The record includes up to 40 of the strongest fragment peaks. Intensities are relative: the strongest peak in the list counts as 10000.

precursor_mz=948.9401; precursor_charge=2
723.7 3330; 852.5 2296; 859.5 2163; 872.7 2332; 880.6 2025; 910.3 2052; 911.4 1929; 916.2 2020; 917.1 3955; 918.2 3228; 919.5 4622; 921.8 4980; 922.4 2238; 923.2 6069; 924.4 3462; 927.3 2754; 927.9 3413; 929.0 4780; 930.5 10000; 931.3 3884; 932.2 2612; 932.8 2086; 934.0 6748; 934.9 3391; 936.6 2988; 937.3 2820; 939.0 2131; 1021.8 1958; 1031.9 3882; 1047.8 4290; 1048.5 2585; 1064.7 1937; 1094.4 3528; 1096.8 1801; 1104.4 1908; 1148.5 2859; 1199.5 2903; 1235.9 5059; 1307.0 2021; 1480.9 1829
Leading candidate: SASTEDASTSTDDLVIER - 0.90
Modified residues: none | Elemental formula: C75H125N21O36 | Theoretical neutral mass: 1895.8596 Da | Error: +3.2 ppm | Bond coverage: 6 of 17 | Stretches of unproven order: S1-A7, D12-V15, I16-R18
Labelled peaks:
y11 1235.9
y9 1047.8
y10 1148.5
b10 937.3
y7 859.5
b15 1480.9

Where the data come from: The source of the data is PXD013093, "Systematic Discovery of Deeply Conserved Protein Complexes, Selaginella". The sample originates from Selaginella moellendorffii. Recorded for this sample: run type: fraction series; material: green tissue; extract: native protein extract, size exclusion chromatography; fraction: SEC fraction 04. The peptides result from digestion with trypsin. Spectra from Orbitrap Fusion Lumos. Fragment tolerance: 0.5 m/z.